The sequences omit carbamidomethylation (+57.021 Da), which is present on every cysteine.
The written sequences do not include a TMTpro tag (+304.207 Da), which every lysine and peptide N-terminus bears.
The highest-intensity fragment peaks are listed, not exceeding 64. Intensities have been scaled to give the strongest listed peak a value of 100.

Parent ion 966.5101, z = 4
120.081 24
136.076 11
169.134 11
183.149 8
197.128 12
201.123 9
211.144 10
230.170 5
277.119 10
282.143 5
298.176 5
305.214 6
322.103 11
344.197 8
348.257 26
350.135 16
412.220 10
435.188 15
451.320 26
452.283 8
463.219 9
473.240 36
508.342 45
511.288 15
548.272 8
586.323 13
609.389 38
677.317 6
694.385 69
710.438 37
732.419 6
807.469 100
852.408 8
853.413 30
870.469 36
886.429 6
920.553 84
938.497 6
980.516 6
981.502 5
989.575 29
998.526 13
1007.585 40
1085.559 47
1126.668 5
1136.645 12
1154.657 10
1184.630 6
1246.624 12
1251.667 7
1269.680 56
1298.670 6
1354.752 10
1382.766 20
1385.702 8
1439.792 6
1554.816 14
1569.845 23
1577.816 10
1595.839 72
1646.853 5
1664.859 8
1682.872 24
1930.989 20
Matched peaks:
  451.32 y1 +K
  508.34 y2 +G
  609.39 y3 +T
  710.44 y4 +T
  870.47 y5 +C
  998.53 y6 +Q
  1085.56 y7 +S
  1184.63 y8 +V
  1298.67 y9 +N
  1385.70 y10 +S
  1595.84 y12 +PL
  452.28 b1 +F
  694.39 b4 +GGQ
  807.47 b5 +L
  920.55 b6 +L
  1007.59 b7 +S
  1154.66 b8 +F
  1269.68 b9 +D
  1382.77 b10 +I
  1439.79 b11 +G
  1554.82 b12 +D
  1682.87 b13 +Q
  980.52 y6-H2O
  981.50 y6-NH3
  1577.82 y12-H2O
  989.58 b7-H2O
  1136.65 b8-H2O
  1251.67 b9-H2O
  1664.86 b13-H2O
  169.13 int PV-CO
  183.15 int IP-CO
  197.13 int PV
  201.12 int LS
  211.14 int IP
  277.12 int FE
  298.18 int PLS
  344.20 int PVF
  350.14 int SFD
  412.22 int PLSN
  463.22 int LSFD
  473.24 int PVFE
  511.29 int PLSNV
  586.32 int PVFEI
  120.08 imm(F)
  305.21 whole tag
Peptide candidates:
  FGGQLLSFDIGDQPVFEIPLSNVSQCTTGK	99%
Calculated mass: 3862.0108 Da; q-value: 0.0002; Source protein: FACT complex subunit SSRP1 (Ssrp1, Q04931); Position in protein: 114-143; Species: Rattus norvegicus; Order taken from the database: G2-Q4, P14-I18, P19-L20

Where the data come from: The specimen is from Rattus norvegicus. Sample details: material: hippocampus; time: young adult (8 weeks old at start); tmt mix: ethanol gavage and water gavage rats; fraction: 11. Digestion enzyme: trypsin. Recorded on Q Exactive HF.